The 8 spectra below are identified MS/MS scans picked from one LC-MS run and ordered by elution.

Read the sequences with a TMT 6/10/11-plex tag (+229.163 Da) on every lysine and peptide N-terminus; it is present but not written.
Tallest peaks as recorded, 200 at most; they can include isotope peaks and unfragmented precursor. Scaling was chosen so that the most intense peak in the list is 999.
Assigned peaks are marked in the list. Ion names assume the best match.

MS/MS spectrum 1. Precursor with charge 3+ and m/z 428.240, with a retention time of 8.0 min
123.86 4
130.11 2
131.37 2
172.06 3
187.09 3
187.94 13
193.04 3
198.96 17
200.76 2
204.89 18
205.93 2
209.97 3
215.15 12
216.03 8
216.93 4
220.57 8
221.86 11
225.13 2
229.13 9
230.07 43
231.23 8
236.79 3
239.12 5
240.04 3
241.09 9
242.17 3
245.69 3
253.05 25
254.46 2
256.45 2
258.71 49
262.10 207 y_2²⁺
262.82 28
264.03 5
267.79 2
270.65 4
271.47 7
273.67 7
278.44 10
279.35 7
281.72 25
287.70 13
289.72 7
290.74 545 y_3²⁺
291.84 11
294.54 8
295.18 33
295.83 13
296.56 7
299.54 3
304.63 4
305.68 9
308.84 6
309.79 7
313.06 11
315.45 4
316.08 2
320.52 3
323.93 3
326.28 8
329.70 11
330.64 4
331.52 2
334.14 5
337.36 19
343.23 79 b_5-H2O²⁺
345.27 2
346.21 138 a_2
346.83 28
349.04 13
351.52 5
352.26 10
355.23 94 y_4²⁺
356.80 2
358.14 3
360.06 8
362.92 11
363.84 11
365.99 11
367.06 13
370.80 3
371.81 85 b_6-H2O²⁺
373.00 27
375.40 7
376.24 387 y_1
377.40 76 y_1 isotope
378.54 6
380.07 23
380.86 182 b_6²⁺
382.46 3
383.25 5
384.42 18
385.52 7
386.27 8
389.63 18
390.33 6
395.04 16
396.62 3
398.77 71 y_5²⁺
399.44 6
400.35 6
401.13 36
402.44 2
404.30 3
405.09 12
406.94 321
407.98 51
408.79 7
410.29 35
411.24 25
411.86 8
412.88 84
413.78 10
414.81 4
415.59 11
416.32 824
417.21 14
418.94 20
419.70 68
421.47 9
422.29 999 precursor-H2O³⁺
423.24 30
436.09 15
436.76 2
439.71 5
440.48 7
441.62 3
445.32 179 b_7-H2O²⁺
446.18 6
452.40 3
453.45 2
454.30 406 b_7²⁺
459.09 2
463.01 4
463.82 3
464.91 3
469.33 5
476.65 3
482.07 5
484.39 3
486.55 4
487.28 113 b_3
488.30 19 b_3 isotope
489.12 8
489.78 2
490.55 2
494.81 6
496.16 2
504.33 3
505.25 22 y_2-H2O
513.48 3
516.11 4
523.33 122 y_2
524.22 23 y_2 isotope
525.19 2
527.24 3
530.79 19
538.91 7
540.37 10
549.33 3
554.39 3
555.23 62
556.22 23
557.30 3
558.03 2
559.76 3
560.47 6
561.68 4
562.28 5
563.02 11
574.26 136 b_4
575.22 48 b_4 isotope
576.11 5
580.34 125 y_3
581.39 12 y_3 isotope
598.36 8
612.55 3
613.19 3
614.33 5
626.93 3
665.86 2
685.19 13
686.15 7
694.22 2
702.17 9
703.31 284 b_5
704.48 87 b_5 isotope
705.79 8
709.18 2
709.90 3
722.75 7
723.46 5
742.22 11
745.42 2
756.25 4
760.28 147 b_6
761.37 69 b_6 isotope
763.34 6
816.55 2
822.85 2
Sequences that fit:
1. GSLSEGM[+15.9949]K: 98%
Molecular formula: C48[13C]8H97N11[15N]2O18S
Share of listed intensity explained: 62%
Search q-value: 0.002
Protein: Serine/threonine-protein kinase PRP4 homolog (PRP4K, Q13523)
Species: Homo sapiens
Residues whose order the peaks leave open: G1-L3

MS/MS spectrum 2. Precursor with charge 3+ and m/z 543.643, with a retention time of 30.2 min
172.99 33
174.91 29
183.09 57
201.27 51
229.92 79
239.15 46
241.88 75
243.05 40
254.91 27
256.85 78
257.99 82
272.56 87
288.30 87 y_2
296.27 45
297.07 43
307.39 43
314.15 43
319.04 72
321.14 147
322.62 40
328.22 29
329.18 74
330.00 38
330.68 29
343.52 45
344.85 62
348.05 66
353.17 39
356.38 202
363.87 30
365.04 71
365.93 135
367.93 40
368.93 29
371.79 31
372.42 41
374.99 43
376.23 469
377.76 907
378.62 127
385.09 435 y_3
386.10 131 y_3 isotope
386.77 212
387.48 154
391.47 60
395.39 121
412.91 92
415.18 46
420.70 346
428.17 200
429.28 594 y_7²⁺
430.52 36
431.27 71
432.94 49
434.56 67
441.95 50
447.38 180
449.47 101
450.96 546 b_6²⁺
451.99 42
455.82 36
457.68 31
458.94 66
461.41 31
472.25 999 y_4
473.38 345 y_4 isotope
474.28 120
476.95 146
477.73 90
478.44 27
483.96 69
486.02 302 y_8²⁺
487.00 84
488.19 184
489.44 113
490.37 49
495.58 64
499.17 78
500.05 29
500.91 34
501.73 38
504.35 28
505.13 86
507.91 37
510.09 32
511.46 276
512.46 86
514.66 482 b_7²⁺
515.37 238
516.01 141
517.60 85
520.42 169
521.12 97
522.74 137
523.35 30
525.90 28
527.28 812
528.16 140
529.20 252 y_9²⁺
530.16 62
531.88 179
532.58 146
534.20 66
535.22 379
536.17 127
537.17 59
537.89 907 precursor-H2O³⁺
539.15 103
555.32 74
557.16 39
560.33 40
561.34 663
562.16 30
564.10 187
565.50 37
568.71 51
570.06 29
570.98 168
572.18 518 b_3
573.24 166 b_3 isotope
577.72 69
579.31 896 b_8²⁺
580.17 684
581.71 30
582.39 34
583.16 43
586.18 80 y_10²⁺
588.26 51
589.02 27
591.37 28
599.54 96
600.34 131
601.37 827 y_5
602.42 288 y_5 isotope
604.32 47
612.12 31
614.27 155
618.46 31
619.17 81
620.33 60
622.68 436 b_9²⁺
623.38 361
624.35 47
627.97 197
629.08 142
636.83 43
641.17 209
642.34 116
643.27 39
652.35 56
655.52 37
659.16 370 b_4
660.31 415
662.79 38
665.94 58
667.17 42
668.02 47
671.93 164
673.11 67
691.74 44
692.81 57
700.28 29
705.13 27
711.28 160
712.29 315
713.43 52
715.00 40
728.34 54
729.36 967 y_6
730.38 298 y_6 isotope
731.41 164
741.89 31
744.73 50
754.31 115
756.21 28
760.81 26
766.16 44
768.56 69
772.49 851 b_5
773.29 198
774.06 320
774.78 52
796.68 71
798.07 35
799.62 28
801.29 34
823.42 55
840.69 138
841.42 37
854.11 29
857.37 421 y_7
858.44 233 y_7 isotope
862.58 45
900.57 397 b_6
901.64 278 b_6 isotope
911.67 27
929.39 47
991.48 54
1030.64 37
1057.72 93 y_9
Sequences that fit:
1. QTLSIQQESPLR: 99%
Molecular formula: C67[13C]4H122N19[15N]O23
Share of listed intensity explained: 41%
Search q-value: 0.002
Protein: Zinc finger protein 776 (ZNF776, Q68DI1)
Species: Homo sapiens
Residues whose order the peaks leave open: Q1-T2, L11-R12

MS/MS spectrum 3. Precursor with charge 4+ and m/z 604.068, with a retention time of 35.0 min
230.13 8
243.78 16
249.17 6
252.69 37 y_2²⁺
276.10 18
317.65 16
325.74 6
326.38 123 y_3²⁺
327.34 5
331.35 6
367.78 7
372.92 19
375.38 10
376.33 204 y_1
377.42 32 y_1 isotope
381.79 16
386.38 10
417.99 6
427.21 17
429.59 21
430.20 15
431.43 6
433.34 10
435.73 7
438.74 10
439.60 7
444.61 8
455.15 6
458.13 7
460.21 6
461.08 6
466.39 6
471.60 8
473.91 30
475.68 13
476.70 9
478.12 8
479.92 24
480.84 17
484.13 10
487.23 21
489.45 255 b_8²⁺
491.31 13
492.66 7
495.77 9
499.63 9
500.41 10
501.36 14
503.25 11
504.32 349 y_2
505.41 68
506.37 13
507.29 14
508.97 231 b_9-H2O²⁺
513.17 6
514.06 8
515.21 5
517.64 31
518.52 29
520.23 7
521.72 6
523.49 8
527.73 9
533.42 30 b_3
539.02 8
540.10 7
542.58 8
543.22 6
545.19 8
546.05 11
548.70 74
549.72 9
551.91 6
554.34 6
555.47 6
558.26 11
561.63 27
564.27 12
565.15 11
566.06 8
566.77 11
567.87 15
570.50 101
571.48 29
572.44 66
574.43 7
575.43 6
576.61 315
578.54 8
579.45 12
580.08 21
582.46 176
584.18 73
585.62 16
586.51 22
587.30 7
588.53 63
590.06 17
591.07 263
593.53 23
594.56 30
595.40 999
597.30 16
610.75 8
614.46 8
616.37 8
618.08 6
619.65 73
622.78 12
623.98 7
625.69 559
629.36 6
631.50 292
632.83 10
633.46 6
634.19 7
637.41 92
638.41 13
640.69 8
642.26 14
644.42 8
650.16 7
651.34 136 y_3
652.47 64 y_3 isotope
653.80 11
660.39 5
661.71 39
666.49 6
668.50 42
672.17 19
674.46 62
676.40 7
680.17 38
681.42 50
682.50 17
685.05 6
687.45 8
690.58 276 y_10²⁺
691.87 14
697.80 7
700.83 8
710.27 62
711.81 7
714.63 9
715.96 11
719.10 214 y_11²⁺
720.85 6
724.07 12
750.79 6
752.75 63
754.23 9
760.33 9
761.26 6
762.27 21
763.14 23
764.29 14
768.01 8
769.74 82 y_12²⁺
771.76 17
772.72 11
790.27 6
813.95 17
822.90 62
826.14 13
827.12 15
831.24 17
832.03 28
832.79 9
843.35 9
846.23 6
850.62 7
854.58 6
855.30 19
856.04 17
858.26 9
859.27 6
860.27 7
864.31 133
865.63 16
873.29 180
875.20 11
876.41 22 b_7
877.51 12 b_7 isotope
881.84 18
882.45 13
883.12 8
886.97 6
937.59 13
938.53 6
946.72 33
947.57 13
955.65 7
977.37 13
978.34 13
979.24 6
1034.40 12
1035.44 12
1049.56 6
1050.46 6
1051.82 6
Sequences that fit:
1. GVFAGTNTGPNNSNTTFQK: 99%
Molecular formula: C99[13C]8H167N27[15N]2O34
Share of listed intensity explained: 26%
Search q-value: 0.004
Protein: Bcl-2-associated transcription factor 1 (BCLAF1, Q9NYF8)
Species: Homo sapiens
Residues whose order the peaks leave open: G1-F3, A4-N7, P10-T16

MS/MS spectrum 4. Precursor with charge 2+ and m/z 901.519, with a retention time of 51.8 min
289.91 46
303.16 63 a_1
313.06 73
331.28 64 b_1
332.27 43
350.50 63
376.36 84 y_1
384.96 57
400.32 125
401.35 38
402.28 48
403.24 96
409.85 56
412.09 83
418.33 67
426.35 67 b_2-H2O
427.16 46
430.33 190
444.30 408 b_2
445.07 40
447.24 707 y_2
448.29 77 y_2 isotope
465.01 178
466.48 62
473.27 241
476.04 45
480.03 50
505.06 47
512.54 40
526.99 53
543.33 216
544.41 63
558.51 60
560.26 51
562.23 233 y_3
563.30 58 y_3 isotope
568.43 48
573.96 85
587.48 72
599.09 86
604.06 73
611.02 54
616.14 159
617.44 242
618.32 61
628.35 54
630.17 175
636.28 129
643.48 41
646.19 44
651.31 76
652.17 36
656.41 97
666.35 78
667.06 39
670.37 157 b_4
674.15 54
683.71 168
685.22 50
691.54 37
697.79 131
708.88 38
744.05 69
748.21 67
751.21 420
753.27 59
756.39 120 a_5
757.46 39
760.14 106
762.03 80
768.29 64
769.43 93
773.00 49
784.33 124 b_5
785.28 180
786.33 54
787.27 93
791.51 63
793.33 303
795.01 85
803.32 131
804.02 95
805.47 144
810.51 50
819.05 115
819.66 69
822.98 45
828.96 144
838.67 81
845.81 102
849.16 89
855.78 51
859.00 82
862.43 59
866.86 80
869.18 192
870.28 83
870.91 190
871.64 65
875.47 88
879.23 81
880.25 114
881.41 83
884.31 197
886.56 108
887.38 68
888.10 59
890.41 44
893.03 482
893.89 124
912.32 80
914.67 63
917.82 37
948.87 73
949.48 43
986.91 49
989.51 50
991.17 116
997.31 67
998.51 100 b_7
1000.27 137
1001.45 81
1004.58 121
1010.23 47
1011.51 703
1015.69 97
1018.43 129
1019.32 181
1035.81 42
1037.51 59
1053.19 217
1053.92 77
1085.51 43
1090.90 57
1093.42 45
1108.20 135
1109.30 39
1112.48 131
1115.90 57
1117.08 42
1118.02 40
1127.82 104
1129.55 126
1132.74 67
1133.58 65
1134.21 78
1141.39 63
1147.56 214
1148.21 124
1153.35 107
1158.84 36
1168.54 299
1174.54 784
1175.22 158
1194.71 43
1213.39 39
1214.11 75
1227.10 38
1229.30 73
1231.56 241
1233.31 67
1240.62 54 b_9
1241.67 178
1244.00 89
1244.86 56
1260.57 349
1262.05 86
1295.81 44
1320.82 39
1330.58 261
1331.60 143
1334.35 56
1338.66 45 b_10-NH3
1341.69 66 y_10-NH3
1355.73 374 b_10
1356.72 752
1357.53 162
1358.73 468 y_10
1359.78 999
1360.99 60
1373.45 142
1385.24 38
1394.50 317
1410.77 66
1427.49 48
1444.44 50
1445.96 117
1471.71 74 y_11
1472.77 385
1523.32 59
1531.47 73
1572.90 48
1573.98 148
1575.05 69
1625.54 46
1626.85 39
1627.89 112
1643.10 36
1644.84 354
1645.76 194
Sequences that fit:
1. TLPENLTLEDAK: 99%
Molecular formula: C74[13C]8H138N16[15N]2O26
Share of listed intensity explained: 14%
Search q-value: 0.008
Protein: Histone acetyltransferase KAT2A (KAT2A, Q92830)
Species: Homo sapiens
Residues whose order the peaks leave open: P3-E4, L6-T7, L8-E9

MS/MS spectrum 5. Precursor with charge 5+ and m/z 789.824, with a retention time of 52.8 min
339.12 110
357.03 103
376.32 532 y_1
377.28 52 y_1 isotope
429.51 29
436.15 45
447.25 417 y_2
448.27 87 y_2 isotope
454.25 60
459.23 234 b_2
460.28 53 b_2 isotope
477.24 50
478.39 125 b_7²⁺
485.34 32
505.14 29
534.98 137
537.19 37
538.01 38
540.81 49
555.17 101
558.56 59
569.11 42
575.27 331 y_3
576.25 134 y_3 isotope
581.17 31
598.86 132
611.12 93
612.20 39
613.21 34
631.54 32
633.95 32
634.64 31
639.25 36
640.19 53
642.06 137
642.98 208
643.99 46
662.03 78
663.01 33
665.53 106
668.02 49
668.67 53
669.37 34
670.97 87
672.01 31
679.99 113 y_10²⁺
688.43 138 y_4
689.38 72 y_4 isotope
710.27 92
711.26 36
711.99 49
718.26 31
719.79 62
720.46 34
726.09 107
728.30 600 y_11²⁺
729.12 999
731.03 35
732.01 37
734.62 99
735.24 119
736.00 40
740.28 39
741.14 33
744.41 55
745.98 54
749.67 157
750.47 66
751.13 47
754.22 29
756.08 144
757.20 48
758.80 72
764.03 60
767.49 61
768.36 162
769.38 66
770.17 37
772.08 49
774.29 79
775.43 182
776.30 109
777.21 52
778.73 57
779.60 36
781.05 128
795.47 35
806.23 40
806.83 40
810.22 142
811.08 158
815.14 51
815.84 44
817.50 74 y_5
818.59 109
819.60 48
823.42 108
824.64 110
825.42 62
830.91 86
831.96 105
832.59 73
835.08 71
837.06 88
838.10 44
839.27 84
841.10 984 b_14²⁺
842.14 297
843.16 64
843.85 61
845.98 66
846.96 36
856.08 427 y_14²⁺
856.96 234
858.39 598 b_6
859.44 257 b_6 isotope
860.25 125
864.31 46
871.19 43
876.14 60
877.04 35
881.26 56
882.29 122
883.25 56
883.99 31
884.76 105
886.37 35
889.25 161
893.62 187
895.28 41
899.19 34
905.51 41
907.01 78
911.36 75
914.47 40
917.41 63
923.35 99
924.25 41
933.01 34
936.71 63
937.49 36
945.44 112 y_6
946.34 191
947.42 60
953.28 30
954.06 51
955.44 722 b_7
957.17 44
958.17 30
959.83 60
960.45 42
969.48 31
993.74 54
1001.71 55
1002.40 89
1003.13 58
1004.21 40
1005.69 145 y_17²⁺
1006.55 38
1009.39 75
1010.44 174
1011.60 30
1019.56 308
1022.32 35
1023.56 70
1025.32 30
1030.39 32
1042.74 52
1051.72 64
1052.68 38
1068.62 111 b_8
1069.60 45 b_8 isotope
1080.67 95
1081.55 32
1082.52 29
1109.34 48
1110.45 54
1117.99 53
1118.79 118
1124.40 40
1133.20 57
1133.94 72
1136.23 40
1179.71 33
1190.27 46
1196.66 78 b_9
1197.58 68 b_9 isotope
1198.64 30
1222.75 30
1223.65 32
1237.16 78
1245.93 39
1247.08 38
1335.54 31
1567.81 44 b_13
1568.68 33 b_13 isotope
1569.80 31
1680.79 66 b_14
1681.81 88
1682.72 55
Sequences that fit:
1. TQPSSQPLQSGQVLPSATPTPSAPPTSQQELQAK: 99%
Molecular formula: C165[13C]8H284N44[15N]2O58
Share of listed intensity explained: 34%
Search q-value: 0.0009
Protein: Nuclear receptor coactivator 5 (NCOA5, Q9HCD5)
Species: Homo sapiens
Residues whose order the peaks leave open: T1-Q2, P3-Q6, S10-V13, P15-A17, T18-T20, P21-A23, P25-Q28

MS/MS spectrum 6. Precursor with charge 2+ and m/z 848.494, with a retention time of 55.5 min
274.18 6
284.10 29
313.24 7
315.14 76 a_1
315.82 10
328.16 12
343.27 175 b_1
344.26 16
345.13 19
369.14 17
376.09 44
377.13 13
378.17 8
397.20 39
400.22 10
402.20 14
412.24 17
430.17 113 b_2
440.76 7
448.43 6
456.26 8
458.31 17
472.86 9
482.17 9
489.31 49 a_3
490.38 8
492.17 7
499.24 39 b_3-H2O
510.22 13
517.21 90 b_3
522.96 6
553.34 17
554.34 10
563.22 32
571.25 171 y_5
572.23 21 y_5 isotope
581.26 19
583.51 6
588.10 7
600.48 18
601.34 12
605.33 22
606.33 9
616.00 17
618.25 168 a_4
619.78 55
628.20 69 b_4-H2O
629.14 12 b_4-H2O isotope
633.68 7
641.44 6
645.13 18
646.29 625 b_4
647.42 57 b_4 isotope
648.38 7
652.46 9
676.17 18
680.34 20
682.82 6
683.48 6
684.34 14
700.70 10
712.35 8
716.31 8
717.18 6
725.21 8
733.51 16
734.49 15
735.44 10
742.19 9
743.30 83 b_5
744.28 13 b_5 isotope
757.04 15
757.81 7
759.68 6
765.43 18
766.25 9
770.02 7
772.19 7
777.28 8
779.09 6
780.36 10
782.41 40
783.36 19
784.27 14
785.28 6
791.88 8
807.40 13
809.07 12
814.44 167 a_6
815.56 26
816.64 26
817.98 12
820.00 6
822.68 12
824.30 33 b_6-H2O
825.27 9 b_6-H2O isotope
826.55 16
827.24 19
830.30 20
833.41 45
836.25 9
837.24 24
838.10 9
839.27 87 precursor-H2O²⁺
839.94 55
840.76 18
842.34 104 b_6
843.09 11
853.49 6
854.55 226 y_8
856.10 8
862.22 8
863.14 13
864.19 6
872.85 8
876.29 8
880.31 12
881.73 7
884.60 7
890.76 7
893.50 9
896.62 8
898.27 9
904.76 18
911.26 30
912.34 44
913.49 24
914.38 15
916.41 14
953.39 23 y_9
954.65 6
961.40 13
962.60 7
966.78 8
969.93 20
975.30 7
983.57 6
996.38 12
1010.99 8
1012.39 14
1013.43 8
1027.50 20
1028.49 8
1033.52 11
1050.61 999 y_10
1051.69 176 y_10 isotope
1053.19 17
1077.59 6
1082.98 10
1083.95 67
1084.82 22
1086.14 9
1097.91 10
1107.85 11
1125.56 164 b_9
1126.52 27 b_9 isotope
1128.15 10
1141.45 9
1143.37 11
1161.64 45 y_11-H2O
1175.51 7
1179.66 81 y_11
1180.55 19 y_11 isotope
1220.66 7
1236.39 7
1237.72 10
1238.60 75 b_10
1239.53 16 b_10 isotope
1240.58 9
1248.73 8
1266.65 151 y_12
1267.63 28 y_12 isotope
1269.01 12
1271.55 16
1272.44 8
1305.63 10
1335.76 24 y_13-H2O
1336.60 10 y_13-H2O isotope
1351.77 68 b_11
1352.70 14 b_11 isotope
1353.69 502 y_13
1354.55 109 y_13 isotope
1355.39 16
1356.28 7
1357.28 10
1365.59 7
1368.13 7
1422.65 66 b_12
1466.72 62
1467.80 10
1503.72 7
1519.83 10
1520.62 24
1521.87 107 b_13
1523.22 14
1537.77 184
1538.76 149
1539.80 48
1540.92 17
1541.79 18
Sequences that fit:
1. ISSEPVPGEIIAVR: 99%
Molecular formula: C73[13C]4H131N18[15N]O23
Share of listed intensity explained: 67%
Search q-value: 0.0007
Protein: Lethal(3)malignant brain tumor-like protein 2 (L3MBTL2, Q969R5)
Species: Homo sapiens
Residues whose order the peaks leave open: P7-E9

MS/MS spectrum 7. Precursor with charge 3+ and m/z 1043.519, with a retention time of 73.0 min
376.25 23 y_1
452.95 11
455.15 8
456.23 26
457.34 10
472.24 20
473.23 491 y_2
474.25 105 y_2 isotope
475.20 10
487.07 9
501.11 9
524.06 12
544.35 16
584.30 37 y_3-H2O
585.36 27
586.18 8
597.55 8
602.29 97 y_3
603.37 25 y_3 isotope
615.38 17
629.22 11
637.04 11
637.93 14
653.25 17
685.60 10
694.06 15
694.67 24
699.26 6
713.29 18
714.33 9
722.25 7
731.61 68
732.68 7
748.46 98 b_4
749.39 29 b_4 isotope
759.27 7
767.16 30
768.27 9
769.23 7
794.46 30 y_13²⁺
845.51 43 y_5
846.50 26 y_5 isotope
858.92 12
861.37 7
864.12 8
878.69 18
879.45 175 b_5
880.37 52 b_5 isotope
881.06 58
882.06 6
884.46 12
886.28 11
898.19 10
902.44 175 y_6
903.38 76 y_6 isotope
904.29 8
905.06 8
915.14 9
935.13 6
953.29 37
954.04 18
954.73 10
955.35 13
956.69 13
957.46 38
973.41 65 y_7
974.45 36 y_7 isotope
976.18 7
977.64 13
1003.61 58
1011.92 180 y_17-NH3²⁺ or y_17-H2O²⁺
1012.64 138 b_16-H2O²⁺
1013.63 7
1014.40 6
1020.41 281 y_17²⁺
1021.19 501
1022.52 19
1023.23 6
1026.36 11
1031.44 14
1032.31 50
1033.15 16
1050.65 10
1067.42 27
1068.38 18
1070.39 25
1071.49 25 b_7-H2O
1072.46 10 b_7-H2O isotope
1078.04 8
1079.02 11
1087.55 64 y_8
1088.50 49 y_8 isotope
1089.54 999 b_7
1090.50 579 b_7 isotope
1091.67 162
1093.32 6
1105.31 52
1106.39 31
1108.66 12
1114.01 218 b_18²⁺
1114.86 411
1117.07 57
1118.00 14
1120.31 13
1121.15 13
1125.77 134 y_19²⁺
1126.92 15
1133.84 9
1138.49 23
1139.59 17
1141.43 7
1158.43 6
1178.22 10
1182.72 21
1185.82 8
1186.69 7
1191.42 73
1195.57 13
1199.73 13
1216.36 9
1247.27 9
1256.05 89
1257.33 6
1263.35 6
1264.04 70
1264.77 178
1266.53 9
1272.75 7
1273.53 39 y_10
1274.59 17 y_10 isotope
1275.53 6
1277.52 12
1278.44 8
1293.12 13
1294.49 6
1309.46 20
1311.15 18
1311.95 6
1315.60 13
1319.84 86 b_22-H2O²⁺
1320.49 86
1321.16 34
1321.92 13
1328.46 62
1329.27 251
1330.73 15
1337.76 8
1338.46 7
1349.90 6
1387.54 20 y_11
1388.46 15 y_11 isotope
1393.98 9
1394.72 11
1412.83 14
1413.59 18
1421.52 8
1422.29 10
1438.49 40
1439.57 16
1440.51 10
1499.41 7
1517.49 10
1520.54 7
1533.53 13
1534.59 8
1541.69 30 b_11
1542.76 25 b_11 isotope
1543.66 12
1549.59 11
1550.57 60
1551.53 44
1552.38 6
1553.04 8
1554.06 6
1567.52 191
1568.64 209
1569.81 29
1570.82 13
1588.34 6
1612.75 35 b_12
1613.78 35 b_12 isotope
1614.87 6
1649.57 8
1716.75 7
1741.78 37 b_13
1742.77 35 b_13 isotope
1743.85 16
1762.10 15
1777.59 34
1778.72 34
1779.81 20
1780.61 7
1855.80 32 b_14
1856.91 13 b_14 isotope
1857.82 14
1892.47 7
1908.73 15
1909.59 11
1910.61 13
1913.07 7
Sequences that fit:
1. LLEYMPLPPEEAENGENAGNEEPK: 99%
Molecular formula: C131[13C]8H216N30[15N]2O47S
Share of listed intensity explained: 51%
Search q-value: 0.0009
Protein: Apoptosis inhibitor 5 (API5, Q9BZZ5)
Species: Homo sapiens
Residues whose order the peaks leave open: L1-Y4, P6-L7, P8-E11, G15-E16, N20-E21

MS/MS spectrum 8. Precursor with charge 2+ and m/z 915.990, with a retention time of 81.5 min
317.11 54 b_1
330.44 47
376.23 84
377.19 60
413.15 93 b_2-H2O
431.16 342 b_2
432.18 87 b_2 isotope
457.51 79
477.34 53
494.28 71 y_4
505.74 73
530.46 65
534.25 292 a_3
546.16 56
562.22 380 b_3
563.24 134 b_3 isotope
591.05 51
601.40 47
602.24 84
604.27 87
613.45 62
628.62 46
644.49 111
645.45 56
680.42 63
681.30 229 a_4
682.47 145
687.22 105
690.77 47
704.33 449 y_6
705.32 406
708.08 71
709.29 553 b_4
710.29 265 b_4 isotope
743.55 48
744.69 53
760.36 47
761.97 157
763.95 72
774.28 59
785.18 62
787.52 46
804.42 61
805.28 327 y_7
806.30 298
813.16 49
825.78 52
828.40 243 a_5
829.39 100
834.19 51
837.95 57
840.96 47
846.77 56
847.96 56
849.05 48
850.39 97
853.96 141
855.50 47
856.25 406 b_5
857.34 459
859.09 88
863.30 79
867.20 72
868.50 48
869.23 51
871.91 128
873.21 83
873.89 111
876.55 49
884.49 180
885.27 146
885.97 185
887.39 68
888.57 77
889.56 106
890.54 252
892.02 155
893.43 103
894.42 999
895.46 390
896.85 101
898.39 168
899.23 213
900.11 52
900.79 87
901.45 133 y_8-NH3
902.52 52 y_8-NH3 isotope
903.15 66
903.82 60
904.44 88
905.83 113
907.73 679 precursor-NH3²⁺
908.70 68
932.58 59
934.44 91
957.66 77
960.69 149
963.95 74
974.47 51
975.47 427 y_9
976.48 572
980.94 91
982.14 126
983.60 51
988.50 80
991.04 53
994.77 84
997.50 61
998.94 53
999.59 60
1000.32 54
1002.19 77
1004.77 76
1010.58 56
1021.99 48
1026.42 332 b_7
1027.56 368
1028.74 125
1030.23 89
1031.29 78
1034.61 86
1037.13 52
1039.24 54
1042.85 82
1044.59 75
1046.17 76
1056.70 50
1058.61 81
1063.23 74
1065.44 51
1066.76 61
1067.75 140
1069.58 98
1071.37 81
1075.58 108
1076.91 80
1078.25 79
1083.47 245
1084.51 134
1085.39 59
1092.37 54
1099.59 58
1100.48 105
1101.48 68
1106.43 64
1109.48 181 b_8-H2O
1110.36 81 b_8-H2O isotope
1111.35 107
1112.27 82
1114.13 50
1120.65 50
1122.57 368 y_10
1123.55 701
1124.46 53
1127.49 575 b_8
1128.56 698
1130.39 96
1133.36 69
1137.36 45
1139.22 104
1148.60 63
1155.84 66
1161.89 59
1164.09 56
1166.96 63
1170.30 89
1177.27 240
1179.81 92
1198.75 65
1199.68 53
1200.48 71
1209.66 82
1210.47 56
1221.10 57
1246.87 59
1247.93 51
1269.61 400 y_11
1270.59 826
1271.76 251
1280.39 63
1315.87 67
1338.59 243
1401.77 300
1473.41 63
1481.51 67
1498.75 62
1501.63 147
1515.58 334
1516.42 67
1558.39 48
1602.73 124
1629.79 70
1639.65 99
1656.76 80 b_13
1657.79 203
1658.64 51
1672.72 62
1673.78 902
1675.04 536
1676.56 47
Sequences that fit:
1. SNMFFGLTPLYGVR: 99%
Molecular formula: C83[13C]4H132N19[15N]O21S
Share of listed intensity explained: 25%
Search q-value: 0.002
Protein: Histone-lysine N-methyltransferase 2A (KMT2A, Q03164)
Species: Homo sapiens
Residues whose order the peaks leave open: G6-L7, P9-L10, Y11-V13

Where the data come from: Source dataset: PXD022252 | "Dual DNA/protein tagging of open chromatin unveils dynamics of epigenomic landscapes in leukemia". The sample comes from Homo sapiens. Experimental condition: material: nuclear lysate; extract: streptavidin enrichment of biotin-tagged chromatin proteins. Digestion: trypsin. MS2 spectra: CID, acquired on LTQ Orbitrap. Fragment m/z values are accurate only to about 0.5.